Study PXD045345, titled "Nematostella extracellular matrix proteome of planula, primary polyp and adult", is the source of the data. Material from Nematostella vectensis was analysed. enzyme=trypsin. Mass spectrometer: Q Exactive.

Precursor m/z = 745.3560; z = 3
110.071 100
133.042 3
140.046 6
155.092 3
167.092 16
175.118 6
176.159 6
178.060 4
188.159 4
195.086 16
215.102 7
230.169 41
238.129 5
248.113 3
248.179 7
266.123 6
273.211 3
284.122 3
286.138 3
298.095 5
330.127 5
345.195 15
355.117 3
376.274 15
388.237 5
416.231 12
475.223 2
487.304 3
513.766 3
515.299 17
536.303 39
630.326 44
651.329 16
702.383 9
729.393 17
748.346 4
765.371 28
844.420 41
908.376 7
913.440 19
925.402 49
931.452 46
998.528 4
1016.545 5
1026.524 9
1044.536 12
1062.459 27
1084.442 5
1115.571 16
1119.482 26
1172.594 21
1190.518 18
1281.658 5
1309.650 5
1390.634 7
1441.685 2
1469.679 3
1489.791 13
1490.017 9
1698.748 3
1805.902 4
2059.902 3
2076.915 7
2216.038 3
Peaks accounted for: 376.274 [y1 +K[+229.1629]] | 536.303 [y2 +C[+57.0215]] | 651.329 [y3 +D] | 765.371 [y4 +N] | 925.402 [y5 +C[+57.0215]] | 1062.459 [y6 +H] | 1119.482 [y7 +G] | 1190.518 [y8 +A] | 1390.634 [y10 +SI] | 345.195 [b1 +[+229.1629]-D] | 416.231 [b2 +A] | 515.299 [b3 +V] | 630.326 [b4 +D] | 729.393 [b5 +V] | 844.420 [b6 +D] | 931.452 [b7 +S] | 1044.536 [b8 +I] | 1115.571 [b9 +A] | 1172.594 [b10 +G] | 1309.650 [b11 +H] | 1469.679 [b12 +C[+57.0215]] | 1698.748 [b14 +ND] | 748.346 [y4-NH3] | 908.376 [y5-NH3] | 913.440 [b7-H2O] | 1026.524 [b8-H2O] | 388.237 [a2] | 487.304 [a3] | 1016.545 [a8] | 1281.658 [a11] | 1441.685 [a12] | 167.092 [internal GH-CO] | 195.086 [internal GH] | 215.102 [internal VD] | 266.123 [internal AGH] | 286.138 [internal AVD] | 298.095 [internal HC[+57.0215]] | 330.127 [internal DVD] | 355.117 [internal GHC[+57.0215]] | 110.071 [H immonium] | 133.042 [C(cam) immonium] | 230.169 [cleaved tag]
Peptide: [+229.1629]-DAVDVDSIAGHC[+57.0215]NDC[+57.0215]K[+229.1629] 99%
Modified residues: a TMT 6/10/11-plex tag on the N-terminus, carbamidomethylation on C12, carbamidomethylation on C15 and a TMT 6/10/11-plex tag on K16
Elemental formula: C85[13C]8H150N24[15N]2O33S2
Mass error: -2.1 ppm
Intensity explained: 87%
From protein: RNB domain-containing protein (NEMVEDRAFT_v1g21213, A7S1B6)
Protein positions: 640-655
Taxon: Nematostella vectensis
Measured neutral mass: 2233.046 Da